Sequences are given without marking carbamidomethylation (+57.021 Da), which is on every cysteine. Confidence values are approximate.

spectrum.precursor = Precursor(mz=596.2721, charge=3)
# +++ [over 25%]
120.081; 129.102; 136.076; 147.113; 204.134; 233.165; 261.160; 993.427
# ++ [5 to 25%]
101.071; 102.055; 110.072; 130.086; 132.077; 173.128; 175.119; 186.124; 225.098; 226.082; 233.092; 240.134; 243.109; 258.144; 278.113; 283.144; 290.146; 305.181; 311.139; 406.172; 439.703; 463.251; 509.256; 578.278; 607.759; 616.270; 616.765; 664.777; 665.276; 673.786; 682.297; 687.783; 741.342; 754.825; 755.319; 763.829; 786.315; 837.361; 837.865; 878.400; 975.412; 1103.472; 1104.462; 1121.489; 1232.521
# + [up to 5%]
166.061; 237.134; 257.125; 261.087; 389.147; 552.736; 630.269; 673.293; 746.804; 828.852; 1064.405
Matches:
1) IFYNQQN(deam)HYDGTTGK [confident]
PTMs: deamidation on N7
Monoisotopic mass: 1785.7958 Da
Error: -0.8 ppm
Bonds covered: 12 of 14
Order not fixed by the main ion series: N4-Q5, G11-T12
Assigned peaks: 120.081 [immonium F], 233.165 [a2], 136.076 [immonium Y], 129.102 [y1-H2O], 147.113 [y1], 993.427 [y9], 261.160 [b2], 204.134 [y2], 763.829 [y13++], 741.342 [y7], 283.144 [internal-FY-CO], 878.400 [y8], 682.297 [y12++], 463.251 [y5], 110.072 [immonium H], 616.765 [y11-NH3++], 130.086 [y1-NH3], 305.181 [y3], 578.278 [y6], 278.113 [internal-YN], 101.071 [immonium Q], 1104.462 [y10-NH3], 243.109 [internal-NQ], 616.270 [y11-H2O++], 755.319 [y13-NH3++], 673.786 [y12-NH3++], 837.865 [y14++ iso1], 1121.489 [y10], 186.124 [y2-H2O], 837.361 [y14++], 311.139 [internal-FY], 1232.521 [y11-NH3], 406.172 [internal-YNQ], 439.703 [y8++], 1103.472 [y10-H2O], 754.825 [y13-H2O++], 975.412 [y9-H2O], 673.293 [y12-H2O++], 552.736 [y10-NH3++], 828.852 [y14-NH3++], 257.125 [internal-QQ]

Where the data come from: Enzyme: trypsin. Tandem mass spectra were obtained on Q Exactive HF-X.